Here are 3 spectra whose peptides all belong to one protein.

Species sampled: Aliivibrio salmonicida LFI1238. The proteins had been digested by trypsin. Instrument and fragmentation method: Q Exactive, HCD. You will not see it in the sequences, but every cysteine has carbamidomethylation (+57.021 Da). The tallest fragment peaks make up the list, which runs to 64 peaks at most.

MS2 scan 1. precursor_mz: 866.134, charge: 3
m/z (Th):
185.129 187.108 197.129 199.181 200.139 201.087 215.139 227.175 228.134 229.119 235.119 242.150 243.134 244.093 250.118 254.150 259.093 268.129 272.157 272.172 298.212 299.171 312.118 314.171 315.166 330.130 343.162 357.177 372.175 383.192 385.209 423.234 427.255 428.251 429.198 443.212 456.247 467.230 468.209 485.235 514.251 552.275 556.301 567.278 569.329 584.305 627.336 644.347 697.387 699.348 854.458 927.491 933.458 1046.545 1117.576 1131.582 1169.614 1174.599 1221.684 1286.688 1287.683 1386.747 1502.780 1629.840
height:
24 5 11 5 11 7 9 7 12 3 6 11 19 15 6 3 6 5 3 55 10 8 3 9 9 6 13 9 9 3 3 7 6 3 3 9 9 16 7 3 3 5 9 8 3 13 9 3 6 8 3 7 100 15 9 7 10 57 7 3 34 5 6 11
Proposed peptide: ALLEEAVQLGADVIGAIPHFEFTR (0.99)
Peaks accounted for: 185.13 = b2, 199.18 = int LL-CO, 200.14 = int VQ-CO, 201.09 = int EA, 215.14 = int LE-CO, 227.18 = int LL, 228.13 = int VQ, 235.12 = int PH, 242.15 = int QL, 243.13 = int LE, 244.09 = int GAD, 259.09 = int EE, 268.13 = y4-NH3^2, 298.21 = b3, 299.17 = int AVQ, 312.12 = int EEA-H2O, 330.13 = int EEA, 343.16 = int GADV, 357.18 = int LGAD, 372.18 = int LEE, 385.21 = int DVIG, 423.23 = y3, 427.26 = b4, 429.20 = int EEAV, 443.21 = int LEEA, 467.23 = y7^2, 552.28 = y4, 556.30 = b5, 627.34 = b6, 644.35 = y11^2, 699.35 = y5, 854.46 = b8, 927.49 = y17-NH3^2, 933.46 = y7, 1046.55 = y8, 1117.58 = y9, 1174.60 = y10, 1287.68 = y11, 1386.75 = y12, 1629.84 = y15

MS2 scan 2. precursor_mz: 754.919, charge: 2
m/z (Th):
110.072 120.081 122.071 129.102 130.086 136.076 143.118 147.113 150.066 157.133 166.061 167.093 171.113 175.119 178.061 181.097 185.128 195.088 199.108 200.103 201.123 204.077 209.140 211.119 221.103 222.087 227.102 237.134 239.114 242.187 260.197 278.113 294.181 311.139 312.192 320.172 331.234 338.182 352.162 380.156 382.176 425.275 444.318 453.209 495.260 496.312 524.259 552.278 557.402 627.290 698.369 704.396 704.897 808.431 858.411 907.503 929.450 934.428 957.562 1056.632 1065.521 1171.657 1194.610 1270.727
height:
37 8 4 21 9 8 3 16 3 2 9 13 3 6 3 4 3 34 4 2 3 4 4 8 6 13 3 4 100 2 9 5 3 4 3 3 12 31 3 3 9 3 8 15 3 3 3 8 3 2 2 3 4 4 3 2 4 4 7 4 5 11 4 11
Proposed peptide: THVDVSDPTLIALK (0.99)
Peaks accounted for: 110.07 = imm(H), 129.10 = y1-H2O, 130.09 = y1-NH3, 147.11 = y1, 157.13 = int IA-CO, 171.11 = int PT-CO, 181.10 = int PT-H2O, 185.13 = int IA, 199.11 = int PT, 209.14 = int HV-CO, 211.12 = a2, 221.10 = b2-H2O, 237.13 = int HV, 239.11 = b2, 242.19 = y2-H2O, 260.20 = y2, 294.18 = int PTL-H2O, 312.19 = int PTL, 320.17 = b3-H2O, 331.23 = y3, 338.18 = b3, 352.16 = int HVD, 425.28 = int PTLI, 444.32 = y4, 453.21 = b4, 496.31 = int PTLIA, 524.26 = b10-H2O^2, 552.28 = b5, 557.40 = y5, 704.40 = y13^2, 704.90 = y13^2 13C, 934.43 = b9-H2O, 957.56 = y9, 1056.63 = y10, 1065.52 = b10, 1171.66 = y11, 1270.73 = y12

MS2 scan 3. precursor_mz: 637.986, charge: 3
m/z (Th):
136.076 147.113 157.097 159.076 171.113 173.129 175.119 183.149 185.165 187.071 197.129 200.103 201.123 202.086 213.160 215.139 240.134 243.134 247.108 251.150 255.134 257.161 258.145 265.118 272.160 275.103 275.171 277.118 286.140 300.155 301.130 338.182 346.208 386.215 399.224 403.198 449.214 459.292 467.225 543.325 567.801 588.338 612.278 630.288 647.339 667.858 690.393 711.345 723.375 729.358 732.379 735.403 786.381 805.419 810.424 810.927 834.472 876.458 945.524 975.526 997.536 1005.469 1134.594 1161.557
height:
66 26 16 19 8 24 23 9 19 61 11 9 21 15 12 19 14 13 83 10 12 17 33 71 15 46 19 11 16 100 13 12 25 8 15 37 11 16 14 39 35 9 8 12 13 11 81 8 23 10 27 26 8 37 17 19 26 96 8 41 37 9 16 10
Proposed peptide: EYGVESLHYVFELAQK (0.99)
Peaks accounted for: 136.08 = imm(Y), 147.11 = y1, 257.16 = y2-H2O, 258.15 = y2-NH3, 265.12 = a2, 275.10 = b2-H2O, 275.17 = y2, 286.14 = int GVE, 338.18 = int SLH, 346.21 = y3, 459.29 = y4, 467.23 = int ESLH, 567.80 = y9^2, 588.34 = y5, 667.86 = y11^2, 723.38 = y12-H2O^2, 732.38 = y12^2, 735.40 = y6, 810.42 = y14^2, 810.93 = y14^2 13C, 834.47 = y7, 997.54 = y8, 1134.59 = y9
Further peaks fit a co-eluting peptide: DALVADFPGLTR (2+, m/z 637.84): 175.12 = y1, 187.07 = b2, 300.16 = b3, 399.22 = b4, 543.33 = y5, 690.39 = y6, 805.42 = y7, 876.46 = y8, 975.53 = y9

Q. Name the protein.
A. Cytosine deaminase (codA, B6ENH3).

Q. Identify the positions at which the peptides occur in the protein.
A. THVDVSDPTLIALK (119-132), ALLEEAVQLGADVIGAIPHFEFTR (165-188), EYGVESLHYVFELAQK (189-204).

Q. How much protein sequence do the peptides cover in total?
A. Coverage = 54/425 residues = 13%.